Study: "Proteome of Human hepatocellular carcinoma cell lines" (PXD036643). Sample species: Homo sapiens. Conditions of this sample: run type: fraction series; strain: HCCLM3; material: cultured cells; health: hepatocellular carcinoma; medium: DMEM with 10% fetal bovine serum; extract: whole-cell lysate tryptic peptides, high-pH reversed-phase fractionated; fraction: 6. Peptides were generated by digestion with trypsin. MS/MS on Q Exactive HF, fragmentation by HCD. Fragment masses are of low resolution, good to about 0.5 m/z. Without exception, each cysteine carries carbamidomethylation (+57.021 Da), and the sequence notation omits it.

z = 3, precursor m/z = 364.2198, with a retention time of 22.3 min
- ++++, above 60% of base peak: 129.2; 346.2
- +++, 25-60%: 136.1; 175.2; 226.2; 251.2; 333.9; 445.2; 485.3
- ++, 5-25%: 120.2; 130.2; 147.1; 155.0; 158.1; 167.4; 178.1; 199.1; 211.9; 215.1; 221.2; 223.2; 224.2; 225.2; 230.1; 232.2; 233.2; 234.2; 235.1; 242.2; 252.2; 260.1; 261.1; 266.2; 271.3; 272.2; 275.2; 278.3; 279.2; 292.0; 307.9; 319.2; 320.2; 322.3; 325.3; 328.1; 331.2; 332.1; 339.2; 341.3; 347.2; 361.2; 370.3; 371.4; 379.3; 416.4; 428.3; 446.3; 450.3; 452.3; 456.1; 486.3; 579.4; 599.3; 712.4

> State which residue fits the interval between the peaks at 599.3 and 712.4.
The gap amounts to 113.1; the matching residue is leucine or isoleucine (L/I) at residue mass 113.1.

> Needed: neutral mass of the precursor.
It comes to 1089.638 Da, via (m/z − 1.00728) × 3.

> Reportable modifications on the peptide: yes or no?
Nope.

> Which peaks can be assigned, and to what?
175.2 y1 | 445.2 y4 | 331.2 y3 | 232.2 y2 | 379.3 b3 | 242.2 b2 | 215.1 y2-NH3 | 712.4 y7 | 599.3 y6 | 446.3 y4 isotope | 158.1 y1-NH3

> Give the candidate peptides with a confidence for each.
KLHLGPNVGR [very high, 99%]